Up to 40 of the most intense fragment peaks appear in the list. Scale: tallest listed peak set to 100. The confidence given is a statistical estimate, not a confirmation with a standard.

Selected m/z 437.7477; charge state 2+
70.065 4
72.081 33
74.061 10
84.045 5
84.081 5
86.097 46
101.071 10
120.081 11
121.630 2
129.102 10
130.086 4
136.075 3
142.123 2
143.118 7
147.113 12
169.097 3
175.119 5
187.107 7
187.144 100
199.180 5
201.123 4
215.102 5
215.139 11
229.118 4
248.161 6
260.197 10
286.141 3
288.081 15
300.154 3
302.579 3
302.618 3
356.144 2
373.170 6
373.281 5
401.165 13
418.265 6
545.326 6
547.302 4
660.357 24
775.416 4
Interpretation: VDIEGLTK
Confidence: good
Monoisotopic mass: 873.4807 Da | Taxon: Aspergillus brasiliensis
What each peak is: 72.081 -> Imm-V, 74.061 -> Imm-T, 84.045 -> Imm-E-18, 84.081 -> Imm-K-17, 86.097 -> Imm-L/I, 129.102 -> y1-18, 130.086 -> y1-17, 147.113 -> y1, 187.107 -> a2, 201.123 -> y4-17^2, 215.102 -> b2, 248.161 -> y2, 300.154 -> int IEG, 418.265 -> y4, 547.302 -> y5, 775.416 -> y7

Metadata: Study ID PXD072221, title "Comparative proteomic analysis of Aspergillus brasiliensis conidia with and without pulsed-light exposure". The origin of the sample is Aspergillus brasiliensis CBS 101740. Sample conditions: strain: CBS 101740; material: conidia; treatment: untreated control; dose: 0 J/cm2. The protease used was trypsin. The mass spectrometer was Q Exactive HF.